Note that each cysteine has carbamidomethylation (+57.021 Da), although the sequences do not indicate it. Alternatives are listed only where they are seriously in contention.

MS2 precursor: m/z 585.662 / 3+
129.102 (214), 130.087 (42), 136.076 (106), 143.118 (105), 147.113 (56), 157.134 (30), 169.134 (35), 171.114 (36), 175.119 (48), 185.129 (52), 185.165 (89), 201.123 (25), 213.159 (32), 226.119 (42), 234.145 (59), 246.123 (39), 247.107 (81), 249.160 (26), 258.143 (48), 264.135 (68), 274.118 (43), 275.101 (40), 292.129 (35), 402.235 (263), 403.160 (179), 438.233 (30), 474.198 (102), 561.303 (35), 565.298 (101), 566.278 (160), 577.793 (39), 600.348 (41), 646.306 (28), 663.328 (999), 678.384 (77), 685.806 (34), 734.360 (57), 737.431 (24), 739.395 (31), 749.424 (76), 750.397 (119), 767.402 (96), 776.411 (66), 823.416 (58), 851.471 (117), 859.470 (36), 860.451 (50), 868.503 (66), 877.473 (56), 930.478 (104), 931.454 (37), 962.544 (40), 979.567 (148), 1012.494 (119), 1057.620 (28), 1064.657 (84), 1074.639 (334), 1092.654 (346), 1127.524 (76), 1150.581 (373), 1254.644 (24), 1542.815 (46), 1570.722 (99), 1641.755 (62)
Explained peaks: {"136.08": "Imm-Y", "157.13": "int LA-CO", "175.12": "y1", "185.13": "int LA", "185.17": "a2", "213.16": "b2", "566.28": "y4", "646.31": "y5-NH3", "663.33": "y5", "737.43": "b7", "776.41": "y6", "851.47": "b8", "962.54": "b9-NH3", "979.57": "b9", "1064.66": "a10", "1074.64": "b10-H2O", "1092.65": "b10", "1542.82": "y13"}
Assignment: VLARPEANKLPPMYR - almost certain
PTMs: none | Molecular formula: C79H131N23O20S | Bonds covered: 7 of 14 | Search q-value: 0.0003 | Residues the ladder does not order: V1-L2, A3-A7, P12-Y14

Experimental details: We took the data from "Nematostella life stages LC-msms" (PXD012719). Taxonomy: Nematostella vectensis. Protease for the digest: trypsin. These spectra were measured on Q Exactive. Fragments with a clear isotope pattern were recalculated as singly charged ions.